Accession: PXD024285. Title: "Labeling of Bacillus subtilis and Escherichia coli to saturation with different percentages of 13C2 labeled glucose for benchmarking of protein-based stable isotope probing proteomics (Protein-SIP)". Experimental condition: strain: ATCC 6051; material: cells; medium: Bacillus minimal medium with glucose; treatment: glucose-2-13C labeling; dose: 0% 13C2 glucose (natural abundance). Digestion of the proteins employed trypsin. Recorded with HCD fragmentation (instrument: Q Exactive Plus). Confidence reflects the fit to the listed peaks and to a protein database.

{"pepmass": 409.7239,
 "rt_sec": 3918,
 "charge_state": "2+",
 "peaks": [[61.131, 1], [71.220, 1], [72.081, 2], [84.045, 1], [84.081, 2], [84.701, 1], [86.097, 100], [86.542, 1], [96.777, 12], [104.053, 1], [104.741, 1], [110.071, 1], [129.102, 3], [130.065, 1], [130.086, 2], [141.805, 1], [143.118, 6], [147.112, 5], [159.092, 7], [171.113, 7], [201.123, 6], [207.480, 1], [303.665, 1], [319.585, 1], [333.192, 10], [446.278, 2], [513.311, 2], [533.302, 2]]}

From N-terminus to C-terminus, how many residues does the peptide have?
7 residues long.

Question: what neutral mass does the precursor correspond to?
It is 817.433 Da, since (m/z − 1.00728) × 2 gives that value.

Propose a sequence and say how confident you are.
LGDSLWK - 0.99

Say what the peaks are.
86.097: imm L/I
333.192: y2
159.092: imm W
171.113: b2
201.123: int. SL
143.118: a2
147.112: y1
129.102: y1-H2O
533.302: y4
84.081: imm K-NH3
446.278: y3
130.086: y1-NH3